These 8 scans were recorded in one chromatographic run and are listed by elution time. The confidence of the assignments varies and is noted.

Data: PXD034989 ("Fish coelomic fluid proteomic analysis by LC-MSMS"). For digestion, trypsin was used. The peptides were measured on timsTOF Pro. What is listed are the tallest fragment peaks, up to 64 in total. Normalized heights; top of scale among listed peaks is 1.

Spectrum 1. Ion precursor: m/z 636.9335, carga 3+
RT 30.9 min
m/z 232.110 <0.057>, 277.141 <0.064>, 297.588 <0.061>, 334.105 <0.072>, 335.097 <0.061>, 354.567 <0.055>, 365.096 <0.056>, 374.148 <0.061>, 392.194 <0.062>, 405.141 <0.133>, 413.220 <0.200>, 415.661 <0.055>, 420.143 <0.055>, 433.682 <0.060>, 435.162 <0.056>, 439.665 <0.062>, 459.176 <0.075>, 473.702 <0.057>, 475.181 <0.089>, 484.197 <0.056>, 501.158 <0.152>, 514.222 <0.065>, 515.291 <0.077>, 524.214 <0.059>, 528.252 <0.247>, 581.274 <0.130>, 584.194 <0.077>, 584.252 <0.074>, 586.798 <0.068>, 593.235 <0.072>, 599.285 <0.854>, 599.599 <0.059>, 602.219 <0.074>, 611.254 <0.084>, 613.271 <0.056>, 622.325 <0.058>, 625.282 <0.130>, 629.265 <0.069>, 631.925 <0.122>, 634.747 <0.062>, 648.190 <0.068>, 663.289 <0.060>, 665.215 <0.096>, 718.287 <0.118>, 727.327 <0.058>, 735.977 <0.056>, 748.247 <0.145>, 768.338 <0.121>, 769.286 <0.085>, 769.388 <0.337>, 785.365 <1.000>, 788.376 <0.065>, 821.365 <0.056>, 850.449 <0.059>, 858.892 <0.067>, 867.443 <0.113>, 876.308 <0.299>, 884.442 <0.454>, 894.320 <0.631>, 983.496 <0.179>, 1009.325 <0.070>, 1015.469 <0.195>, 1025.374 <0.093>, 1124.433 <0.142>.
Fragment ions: 785.365 y6, 599.285 y5, 894.320 b7, 884.442 y7, 876.308 b7-H2O, 528.252 y4, 413.220 y3, 1015.469 y8, 748.247 b6-H2O, 1124.433 b9, 581.274 y5-H2O, 768.338 y6-NH3, 665.215 b5, 1025.374 b8, 524.214 internal YTQM, 365.096 b3
Shortlist:
1. M[+15.9949]C[+57.0215]GHYTQMVWADTHR [very high]
Formula: C80H117N25O24S3
Theoretical neutral mass: 1907.7865 Da
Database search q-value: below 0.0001

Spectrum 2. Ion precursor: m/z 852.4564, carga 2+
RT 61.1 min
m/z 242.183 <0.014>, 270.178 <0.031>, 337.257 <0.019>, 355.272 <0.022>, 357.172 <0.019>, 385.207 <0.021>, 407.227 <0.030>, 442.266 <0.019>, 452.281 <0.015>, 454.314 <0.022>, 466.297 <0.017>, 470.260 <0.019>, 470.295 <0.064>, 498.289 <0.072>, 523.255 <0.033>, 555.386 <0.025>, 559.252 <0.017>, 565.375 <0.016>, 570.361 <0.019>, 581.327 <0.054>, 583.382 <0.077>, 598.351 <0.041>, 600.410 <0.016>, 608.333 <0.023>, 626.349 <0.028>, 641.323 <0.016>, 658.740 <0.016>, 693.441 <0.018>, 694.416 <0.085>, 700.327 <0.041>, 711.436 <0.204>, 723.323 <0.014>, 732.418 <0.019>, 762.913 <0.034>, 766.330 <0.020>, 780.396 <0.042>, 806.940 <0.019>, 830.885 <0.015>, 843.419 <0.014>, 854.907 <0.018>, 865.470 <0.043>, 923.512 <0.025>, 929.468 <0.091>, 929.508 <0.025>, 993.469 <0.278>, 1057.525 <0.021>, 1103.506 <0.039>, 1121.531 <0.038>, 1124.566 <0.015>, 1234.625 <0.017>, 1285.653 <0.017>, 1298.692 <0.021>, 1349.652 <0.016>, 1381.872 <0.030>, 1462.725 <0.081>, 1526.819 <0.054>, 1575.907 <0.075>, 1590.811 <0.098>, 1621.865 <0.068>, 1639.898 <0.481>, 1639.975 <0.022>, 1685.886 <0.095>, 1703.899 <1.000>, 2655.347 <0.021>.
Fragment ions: 1703.899 precursor, 993.469 y8, 711.436 b6, 1590.811 y13, 929.468 y8-CH4SO, 694.416 b6-NH3, 1462.725 y12, 583.382 b5, 470.295 b4, 1526.819 y13-CH4SO, 700.327 internal PDM[+15.9949]NLL, 1103.506 y9-H2O, 1121.531 y9, 407.227 y3, 555.386 a5, 923.512 b8, 355.272 b3, 1057.525 y9-CH4SO, 570.361 y5-CH4SO, 337.257 b3-H2O, 470.260 internal LDIQ, 693.441 b6-H2O, 1234.625 y10, 565.375 b5-H2O, 1349.652 y11, 452.281 b4-H2O, 242.183 b2
Shortlist:
1. IKLDIQPDM[+15.9949]NLLM[+15.9949]K [very high]
Formula: C74H130N18O23S2
Theoretical neutral mass: 1702.8998 Da
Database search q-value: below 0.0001

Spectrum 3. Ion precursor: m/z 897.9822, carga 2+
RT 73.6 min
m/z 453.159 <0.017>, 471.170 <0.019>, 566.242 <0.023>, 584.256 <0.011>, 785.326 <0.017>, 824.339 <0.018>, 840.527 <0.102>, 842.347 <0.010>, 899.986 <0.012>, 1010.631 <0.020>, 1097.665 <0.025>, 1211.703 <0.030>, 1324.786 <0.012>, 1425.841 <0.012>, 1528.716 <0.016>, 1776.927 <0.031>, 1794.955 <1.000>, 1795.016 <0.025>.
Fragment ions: 1794.955 precursor, 840.527 y7, 1211.703 y11, 1097.665 y10, 566.242 b5-H2O, 1010.631 y9, 471.170 b4, 824.339 b8-H2O, 453.159 b4-H2O, 785.326 b7, 1324.786 y12, 1425.841 y13, 584.256 b5, 842.347 b8
Shortlist:
1. [-17.0265]-QEETLNSGIPIKDLVR [high]
Formula: C78H131N21O27
Theoretical neutral mass: 1793.9523 Da
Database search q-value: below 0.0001

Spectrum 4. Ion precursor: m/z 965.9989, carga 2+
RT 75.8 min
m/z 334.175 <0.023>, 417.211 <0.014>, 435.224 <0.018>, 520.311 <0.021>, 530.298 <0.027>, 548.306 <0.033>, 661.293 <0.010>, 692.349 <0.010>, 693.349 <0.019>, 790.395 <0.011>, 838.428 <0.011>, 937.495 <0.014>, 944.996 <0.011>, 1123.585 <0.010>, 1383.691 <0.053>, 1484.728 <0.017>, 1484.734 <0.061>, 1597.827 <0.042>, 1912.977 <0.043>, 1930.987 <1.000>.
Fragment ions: 1930.987 precursor, 1484.734 y12, 1383.691 y11, 1597.827 y13, 548.306 b5, 530.298 b5-H2O, 334.175 b3, 520.311 a5, 937.495 y8, 838.428 y7, 1123.585 y9, 692.349 y11++
Shortlist:
1. YGILTPYWVDKDYIGK [high]
Formula: C94H135N19O25
Theoretical neutral mass: 1929.9877 Da
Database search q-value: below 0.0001

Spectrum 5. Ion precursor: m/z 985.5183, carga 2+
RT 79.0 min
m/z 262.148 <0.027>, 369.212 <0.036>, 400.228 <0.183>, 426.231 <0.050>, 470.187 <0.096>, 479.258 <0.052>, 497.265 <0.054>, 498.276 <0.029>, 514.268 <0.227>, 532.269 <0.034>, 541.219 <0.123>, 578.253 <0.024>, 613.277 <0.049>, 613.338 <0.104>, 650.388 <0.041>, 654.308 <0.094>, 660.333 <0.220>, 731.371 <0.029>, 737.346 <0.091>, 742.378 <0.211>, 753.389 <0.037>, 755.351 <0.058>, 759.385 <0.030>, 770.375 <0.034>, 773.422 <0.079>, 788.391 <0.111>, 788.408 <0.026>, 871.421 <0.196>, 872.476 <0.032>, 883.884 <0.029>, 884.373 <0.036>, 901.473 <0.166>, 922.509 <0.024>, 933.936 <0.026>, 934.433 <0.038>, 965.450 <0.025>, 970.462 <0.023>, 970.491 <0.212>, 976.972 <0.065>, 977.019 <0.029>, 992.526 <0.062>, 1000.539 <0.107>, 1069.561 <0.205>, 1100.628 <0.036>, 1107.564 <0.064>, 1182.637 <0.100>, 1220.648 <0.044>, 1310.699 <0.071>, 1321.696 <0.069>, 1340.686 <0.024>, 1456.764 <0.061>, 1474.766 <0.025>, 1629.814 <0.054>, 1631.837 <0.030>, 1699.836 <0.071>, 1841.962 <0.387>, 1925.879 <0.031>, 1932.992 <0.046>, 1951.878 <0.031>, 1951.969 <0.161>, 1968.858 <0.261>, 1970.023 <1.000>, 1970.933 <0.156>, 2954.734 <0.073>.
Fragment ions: 1970.023 precursor, 1841.962 y16, 514.268 y4, 660.333 b7, 970.491 y8, 742.378 y6, 1069.561 y9, 871.421 y7, 400.228 y3, 901.473 b9, 788.391 b8, 1000.539 b10, 613.338 y5, 1182.637 y10, 1310.699 y11, 1456.764 b14, 497.265 b6, 479.258 b6-H2O, 426.231 b5, 369.212 internal APIS, 770.375 b8-H2O, 1631.837 y14, 1340.686 b13-NH3
Shortlist:
1. GAPISAYQIVVEEVNPQR [very high]
Formula: C87H140N24O28
Theoretical neutral mass: 1969.0269 Da
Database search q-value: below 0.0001

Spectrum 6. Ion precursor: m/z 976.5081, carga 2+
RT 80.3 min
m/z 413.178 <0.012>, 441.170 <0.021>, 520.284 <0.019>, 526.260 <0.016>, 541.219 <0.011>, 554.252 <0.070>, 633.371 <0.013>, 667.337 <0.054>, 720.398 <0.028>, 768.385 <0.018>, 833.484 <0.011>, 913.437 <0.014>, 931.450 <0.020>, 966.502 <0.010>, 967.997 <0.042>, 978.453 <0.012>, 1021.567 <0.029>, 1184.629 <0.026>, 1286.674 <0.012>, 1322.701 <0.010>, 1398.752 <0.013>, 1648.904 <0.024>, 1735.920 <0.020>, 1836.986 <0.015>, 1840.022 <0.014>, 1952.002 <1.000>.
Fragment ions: 1952.002 precursor, 554.252 b5, 667.337 b6, 967.997 precursor-NH3++, 1021.567 y9, 720.398 y6, 1184.629 y10, 1648.904 y14, 441.170 b4, 1735.920 y15, 931.450 b8, 520.284 y4, 768.385 b7, 526.260 a5, 1836.986 y16, 913.437 b8-H2O, 633.371 y5, 1398.752 y12, 413.178 a4, 833.484 y7
Shortlist:
1. DTSHLITYTSISLPTFR [very high]
Formula: C88H138N22O28
Theoretical neutral mass: 1951.0051 Da
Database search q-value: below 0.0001

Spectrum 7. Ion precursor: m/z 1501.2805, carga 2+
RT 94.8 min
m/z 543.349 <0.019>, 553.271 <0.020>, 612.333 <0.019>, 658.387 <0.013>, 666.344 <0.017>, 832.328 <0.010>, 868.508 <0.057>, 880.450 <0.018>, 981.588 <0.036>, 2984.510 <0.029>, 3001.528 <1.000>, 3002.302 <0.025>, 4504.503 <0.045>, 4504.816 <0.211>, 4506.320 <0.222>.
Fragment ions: 553.271 y4, 612.333 b7, 880.450 y7, 666.344 y5
Shortlist:
1. VVAAVGDSLTAGNGIASSPNNILDVLSQYR [low]

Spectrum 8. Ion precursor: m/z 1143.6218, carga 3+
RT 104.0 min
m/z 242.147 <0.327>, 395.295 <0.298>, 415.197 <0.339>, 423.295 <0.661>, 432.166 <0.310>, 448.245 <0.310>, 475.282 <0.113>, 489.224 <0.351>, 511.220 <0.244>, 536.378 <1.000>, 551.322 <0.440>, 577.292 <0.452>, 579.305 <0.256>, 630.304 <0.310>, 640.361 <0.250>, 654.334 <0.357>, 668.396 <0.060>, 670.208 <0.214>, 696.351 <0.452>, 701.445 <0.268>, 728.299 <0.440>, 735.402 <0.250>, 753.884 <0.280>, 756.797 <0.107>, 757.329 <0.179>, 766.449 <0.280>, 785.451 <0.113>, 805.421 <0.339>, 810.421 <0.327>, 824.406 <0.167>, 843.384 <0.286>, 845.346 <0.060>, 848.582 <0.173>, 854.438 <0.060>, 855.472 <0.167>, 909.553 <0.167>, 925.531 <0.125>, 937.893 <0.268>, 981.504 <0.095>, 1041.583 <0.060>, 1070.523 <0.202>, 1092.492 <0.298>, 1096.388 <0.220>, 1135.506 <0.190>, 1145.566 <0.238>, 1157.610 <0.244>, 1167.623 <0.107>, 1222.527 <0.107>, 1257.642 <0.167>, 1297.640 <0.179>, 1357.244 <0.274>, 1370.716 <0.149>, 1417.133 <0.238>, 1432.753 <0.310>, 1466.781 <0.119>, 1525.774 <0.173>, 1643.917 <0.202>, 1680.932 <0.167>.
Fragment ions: 577.292 y5, 551.322 b5-NH3, 242.147 b2, 448.245 y4, 766.449 b7, 735.402 y12++, 1257.642 y10, 1370.716 y11, 1167.623 b12, 981.504 y8
Shortlist:
1. QLVNLPTGSADAELGGLLPLVLLYQYLETTAR [high]
Formula: C156H254N38O48
Theoretical neutral mass: 3427.8603 Da
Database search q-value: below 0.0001